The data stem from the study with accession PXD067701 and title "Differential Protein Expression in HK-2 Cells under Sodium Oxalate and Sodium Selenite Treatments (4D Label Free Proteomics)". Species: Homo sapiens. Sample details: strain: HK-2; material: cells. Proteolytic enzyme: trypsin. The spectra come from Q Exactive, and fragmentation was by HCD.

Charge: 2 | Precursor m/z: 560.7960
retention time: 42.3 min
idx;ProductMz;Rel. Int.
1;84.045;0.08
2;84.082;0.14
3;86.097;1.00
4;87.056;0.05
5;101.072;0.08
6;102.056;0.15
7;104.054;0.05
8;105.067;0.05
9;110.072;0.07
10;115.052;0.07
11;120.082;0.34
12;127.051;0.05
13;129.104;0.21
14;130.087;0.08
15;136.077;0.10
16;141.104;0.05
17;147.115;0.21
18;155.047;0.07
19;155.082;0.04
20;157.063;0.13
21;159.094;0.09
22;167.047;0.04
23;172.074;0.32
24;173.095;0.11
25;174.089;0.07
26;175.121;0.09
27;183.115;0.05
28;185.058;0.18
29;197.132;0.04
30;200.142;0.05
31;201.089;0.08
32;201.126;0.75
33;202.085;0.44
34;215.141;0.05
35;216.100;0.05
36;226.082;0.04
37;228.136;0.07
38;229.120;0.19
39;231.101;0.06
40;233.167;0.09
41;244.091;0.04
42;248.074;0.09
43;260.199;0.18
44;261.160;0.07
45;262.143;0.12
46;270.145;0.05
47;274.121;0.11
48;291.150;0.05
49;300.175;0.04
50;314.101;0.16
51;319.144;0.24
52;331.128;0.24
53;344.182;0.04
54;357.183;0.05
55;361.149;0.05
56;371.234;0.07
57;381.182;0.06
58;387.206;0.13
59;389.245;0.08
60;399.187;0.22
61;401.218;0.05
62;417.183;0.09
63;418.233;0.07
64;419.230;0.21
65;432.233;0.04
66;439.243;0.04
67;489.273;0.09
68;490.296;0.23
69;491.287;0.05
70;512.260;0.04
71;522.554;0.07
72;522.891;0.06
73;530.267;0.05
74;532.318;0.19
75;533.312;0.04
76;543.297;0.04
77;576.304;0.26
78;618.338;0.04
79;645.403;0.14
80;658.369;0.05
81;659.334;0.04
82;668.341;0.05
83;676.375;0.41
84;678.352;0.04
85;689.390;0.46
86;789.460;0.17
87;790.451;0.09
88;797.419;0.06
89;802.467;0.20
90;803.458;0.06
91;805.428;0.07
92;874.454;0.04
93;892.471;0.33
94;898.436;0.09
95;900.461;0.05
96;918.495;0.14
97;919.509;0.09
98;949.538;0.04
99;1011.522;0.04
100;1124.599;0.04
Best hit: DISC[Carbamidomethyl]ILGTGGK (secure)
Calculated mass: 1119.5594 Da
Error: +16.1 ppm
Organism: Homo sapiens
Observed mass: 1119.577 Da
Order not fixed by the main ion series: D1-I2, G7-T8
Fragment matches: 84.08 -> immonium K-17, 86.10 -> immonium L/I, 129.10 -> y1-18, 130.09 -> y1-17, 147.12 -> y1, 201.13 -> a2, 216.10 -> internal-GTG, 229.12 -> b2, 261.16 -> y3, 401.22 -> y5-18, 419.23 -> y5, 532.32 -> y6, 645.40 -> y7, 805.43 -> y8, 874.45 -> y9-18, 892.47 -> y9
Probable second peptide in the scan: SNELWTEIK/2 at m/z 560.29, with 202.09 -> b2, 260.20 -> y2, 331.13 -> b3, 389.25 -> y3, 490.30 -> y4, 676.38 -> y5, 789.46 -> y6